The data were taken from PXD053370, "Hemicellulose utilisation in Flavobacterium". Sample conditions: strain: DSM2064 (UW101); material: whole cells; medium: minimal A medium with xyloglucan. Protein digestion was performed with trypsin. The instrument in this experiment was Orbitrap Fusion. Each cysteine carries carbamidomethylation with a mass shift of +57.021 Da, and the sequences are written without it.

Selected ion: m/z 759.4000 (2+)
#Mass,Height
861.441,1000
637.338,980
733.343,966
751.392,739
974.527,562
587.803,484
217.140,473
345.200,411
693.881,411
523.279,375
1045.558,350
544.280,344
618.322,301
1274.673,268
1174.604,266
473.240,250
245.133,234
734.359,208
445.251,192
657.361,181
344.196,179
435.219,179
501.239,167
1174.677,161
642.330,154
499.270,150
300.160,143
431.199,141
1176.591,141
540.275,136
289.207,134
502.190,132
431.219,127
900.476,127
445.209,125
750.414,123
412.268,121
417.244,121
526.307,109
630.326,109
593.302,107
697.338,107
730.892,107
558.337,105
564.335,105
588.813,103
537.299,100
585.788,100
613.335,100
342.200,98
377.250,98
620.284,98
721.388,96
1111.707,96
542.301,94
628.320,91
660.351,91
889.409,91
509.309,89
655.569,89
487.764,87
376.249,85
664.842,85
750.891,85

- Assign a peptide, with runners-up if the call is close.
  MIVEALKDNSELR (confidence 99%)

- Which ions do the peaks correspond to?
  a2	217.140
b2	245.133
int IVE	342.200
b3	344.196
y3	417.244
y7++	431.219
b4	473.240
y8++	487.764
y9++	523.279
b5	544.280
y10++	587.803
y5	618.322
y11++	637.338
b6	657.361
y12++	693.881
y6	733.343
precursor-NH3++	750.891
y7	861.441
b8	900.476
y8	974.527
y9	1045.558
y10	1174.604

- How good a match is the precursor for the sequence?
  Error in ppm: -4.3 (calculated m/z 759.4032).

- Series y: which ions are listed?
  y3, y5, y6, y7, y8, y9, y10, y11 and y12.